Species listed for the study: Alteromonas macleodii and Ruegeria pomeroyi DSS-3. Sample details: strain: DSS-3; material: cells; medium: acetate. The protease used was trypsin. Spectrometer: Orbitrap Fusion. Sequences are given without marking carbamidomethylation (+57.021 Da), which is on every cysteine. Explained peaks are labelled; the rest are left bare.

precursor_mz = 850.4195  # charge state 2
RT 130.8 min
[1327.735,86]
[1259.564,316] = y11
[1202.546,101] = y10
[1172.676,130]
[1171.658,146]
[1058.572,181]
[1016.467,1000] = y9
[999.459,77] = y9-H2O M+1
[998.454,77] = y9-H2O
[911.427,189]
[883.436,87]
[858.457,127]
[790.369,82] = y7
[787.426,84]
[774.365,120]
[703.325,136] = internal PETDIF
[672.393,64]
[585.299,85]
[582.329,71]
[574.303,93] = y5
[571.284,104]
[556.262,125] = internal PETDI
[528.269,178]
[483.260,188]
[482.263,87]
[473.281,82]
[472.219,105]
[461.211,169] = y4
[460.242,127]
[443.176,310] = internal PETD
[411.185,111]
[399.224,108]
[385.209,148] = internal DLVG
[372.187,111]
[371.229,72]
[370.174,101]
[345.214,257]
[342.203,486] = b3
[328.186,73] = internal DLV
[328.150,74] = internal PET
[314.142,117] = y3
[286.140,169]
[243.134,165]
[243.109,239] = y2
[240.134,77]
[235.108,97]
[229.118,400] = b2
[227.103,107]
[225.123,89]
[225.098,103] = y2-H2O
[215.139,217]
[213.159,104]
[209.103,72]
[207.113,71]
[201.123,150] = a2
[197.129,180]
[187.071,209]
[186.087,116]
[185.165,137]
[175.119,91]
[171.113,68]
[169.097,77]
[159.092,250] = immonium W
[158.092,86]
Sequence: LDLVGWPETDIFAHS (high)
Molecular formula: C79H114N18O24; Monoisotopic mass: 1698.8253 Da; Precursor error: -0.5 ppm; Bonds covered: 10 of 14; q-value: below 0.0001; From protein: Exonuclease, putative (SPO0083, Q5LWM8); Protein positions: 190-204; Taxon: Ruegeria pomeroyi; Observed mass: 1698.824 Da